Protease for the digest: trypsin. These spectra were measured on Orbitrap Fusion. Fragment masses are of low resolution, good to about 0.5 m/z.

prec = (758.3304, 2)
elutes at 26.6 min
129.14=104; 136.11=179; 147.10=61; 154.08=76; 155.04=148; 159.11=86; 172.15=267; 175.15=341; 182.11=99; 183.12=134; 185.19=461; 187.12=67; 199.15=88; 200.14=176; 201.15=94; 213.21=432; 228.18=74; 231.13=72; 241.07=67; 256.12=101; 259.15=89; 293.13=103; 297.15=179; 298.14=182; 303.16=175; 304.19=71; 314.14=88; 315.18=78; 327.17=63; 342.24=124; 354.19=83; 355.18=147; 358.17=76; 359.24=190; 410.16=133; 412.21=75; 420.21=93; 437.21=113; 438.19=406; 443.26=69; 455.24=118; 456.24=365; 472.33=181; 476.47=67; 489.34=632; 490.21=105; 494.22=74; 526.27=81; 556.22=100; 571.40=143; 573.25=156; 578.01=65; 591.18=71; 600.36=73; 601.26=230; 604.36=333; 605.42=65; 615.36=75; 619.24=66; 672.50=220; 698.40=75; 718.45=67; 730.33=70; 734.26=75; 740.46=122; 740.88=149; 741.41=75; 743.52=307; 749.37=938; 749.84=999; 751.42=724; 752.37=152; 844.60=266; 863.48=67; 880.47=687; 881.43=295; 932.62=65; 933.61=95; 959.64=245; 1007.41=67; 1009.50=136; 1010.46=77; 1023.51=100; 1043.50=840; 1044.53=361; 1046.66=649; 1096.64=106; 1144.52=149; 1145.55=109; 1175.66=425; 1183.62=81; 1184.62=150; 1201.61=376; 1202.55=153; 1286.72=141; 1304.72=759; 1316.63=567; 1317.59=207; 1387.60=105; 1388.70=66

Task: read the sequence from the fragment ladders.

The precursor m/z of 758.3304 at charge 2+ translates to a neutral mass of 1514.646 Da.

From a start of water plus a proton (19.018), the y ions read from the C-terminal end:
y1 175.15: +156.13 = R
y2 303.16: +128.01 = K/Q
y3 489.34: +186.18 = W
y4 604.36: +115.02 = D
y5 751.42: +147.06 = F
y6 880.47: +129.05 = E
y7 1043.50: +163.03 = Y
y8 1144.52: +101.02 = T
y9 1201.61: +57.09 = G
y10 1316.63: +115.02 = D
y11 1387.60: +70.97 = A
Taking the last y ion from MH+ leaves 128.05 = K/Q

b ladder, read from the N-terminal end, beginning with a proton (1.007):
b2 200.14: +199.13 = perhaps A + K/Q (order unknown)
b3 315.18: +115.04 = D

The matching sequence is QADGTYEFDWQR, which has a calculated mass of 1514.643 Da. Note that the steps do not separate K from Q.

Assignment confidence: confident
Annotated peaks:
- immonium Y, 136.11
- immonium W, 159.11
- a2, 172.15
- y1, 175.15
- b2-H2O, 182.11
- b2-NH3, 183.12
- b2, 200.14
- b3-H2O, 297.15
- b3-NH3, 298.14
- y2, 303.16
- b3, 315.18
- b4-H2O, 354.19
- b4-NH3, 355.18
- b5-H2O, 455.24
- b5-NH3, 456.24
- y3-NH3, 472.33
- y3, 489.34
- y3+i, 490.21
- y9²⁺, 601.26
- y4, 604.36
- y4+i, 605.42
- b6-NH3, 619.24
- precursor-H2O²⁺, 749.37
- y5, 751.42
- y5+i, 752.37
- y6-NH3, 863.48
- y6, 880.47
- y6+i, 881.43
- b9-H2O, 1009.50
- y7, 1043.50
- y7+i, 1044.53
- y8, 1144.52
- y8+i, 1145.55
- y9-H2O, 1183.62
- y9-NH3, 1184.62
- y9, 1201.61
- y9+i, 1202.55
- y10, 1316.63
- y10+i, 1317.59
- y11, 1387.60
- y11+i, 1388.70